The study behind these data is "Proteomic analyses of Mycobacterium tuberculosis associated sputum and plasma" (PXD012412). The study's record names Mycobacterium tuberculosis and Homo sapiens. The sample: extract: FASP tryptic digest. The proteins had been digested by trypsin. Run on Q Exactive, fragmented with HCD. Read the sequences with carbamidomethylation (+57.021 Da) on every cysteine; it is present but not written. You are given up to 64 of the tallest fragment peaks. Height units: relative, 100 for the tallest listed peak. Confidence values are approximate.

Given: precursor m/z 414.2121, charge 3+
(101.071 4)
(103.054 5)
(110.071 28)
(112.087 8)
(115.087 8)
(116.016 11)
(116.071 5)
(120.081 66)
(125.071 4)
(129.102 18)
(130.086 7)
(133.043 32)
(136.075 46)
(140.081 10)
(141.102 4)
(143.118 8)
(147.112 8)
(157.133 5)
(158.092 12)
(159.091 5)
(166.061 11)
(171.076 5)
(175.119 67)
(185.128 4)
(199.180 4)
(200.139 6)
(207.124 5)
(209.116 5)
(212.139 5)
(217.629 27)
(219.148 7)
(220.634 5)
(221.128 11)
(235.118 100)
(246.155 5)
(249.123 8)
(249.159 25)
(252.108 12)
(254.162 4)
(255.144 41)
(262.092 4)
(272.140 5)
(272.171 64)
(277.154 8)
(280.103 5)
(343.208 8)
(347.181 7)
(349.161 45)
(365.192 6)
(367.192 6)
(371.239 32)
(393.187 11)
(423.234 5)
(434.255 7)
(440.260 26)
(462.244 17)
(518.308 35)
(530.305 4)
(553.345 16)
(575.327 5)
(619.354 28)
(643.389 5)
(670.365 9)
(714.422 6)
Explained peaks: 175.119 y_1 | 272.171 y_2 | 371.239 y_3 | 518.308 y_4 | 619.354 y_5 | 235.118 b_2 | 349.161 b_3 | 462.244 b_4 | 158.092 y_1-NH3 | 254.162 y_2-H2O | 255.144 y_2-NH3 | 207.124 a_2 | 221.128 internal-TF-CO | 249.123 internal-TF | 252.108 internal-HN | 365.192 internal-HNI | 110.071 imm H | 112.087 imm R-NH3 | 120.081 imm F | 133.043 imm C(cam)
Rank 1: PHNICTFVPR - 0.99
Modifications: only the fixed ones; Formula: C55H85N17O14S; Error: -3.1 ppm; Intensity explained: 61%; Cleavages seen: 8 of 9; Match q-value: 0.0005; Protein: Myeloblastin (PRTN3, P24158); Taxon: Homo sapiens; Measured neutral mass: 1239.614 Da